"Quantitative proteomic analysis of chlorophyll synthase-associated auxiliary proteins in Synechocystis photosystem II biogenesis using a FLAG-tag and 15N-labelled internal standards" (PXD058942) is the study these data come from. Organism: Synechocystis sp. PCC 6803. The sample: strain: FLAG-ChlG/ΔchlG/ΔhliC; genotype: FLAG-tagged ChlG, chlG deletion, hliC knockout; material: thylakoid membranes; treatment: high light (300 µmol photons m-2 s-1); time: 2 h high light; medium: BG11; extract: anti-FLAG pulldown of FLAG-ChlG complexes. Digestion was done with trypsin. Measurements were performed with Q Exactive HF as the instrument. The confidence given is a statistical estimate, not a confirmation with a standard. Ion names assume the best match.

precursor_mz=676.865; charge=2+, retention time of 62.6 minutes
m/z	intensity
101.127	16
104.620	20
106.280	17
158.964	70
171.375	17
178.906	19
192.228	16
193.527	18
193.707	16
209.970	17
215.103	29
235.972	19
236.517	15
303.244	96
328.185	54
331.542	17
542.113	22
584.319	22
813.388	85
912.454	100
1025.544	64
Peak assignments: y4 = 584.319, y6 +ND = 813.388, y7 +V = 912.454, y8 +L = 1025.544, b2 +VD = 215.103, b3 +L = 328.185
Peptide: VDLLVNDFVYR - very strong
Modifications: none
Bond coverage: 5 of 10
From protein: HrEpiB (sll0576, P74729)
Residues: 178-188
Species: Synechocystis sp.
Observed mass: 1351.715 Da
Residues the ladder does not order: V1-D2, N6-D7, F8-R11